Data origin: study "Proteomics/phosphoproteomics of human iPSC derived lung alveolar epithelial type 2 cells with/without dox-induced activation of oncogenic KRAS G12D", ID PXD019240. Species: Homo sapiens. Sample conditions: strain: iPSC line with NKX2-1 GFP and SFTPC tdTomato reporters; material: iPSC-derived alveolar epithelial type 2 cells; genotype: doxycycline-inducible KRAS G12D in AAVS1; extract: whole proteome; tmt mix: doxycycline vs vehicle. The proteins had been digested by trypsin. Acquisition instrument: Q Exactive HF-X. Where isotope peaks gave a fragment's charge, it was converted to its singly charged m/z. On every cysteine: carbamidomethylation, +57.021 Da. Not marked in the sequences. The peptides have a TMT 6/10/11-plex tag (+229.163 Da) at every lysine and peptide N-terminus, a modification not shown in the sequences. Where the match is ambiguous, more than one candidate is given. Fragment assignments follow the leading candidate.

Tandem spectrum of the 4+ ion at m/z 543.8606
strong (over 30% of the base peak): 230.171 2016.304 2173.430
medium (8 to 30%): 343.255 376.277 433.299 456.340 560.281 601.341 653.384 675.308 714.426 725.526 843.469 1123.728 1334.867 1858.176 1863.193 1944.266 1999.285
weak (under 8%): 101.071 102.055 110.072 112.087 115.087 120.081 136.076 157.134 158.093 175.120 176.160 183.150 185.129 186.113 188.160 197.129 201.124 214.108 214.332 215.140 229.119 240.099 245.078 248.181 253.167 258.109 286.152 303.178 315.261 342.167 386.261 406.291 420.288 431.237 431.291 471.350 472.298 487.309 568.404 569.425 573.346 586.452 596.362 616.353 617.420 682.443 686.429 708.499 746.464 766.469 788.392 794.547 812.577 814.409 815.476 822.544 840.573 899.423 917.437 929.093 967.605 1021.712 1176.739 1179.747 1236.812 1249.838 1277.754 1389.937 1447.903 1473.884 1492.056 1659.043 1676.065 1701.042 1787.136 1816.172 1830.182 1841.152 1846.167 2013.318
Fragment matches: 376.277 y1, 433.299 y2, 596.362 y3, 653.384 y4, 766.469 y5, 1123.728 y6, 1236.812 y7, 1447.903 y9, 1830.182 y12, 343.255 b1, 456.340 b2, 569.425 b3, 725.526 b4, 420.288 b5^2, 708.499 b4-NH3, 822.544 b5-NH3, 1389.937 b8-NH3, 315.261 a1, 112.087 immonium R-NH3, 136.076 immonium Y, 230.171 whole tag
First choice: IIIRNPIKIGYGK - 99%
Modified residues: only the fixed ones
Formula: C94[13C]12H181N22[15N]3O22
Calculated mass: 2171.4127 Da
Backbone bonds with an ion: 12 of 12
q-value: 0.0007
Protein: RNA-binding protein 15 (RBM15, Q96T37)
Position in protein: 438-450
Order not shown by the fragments: none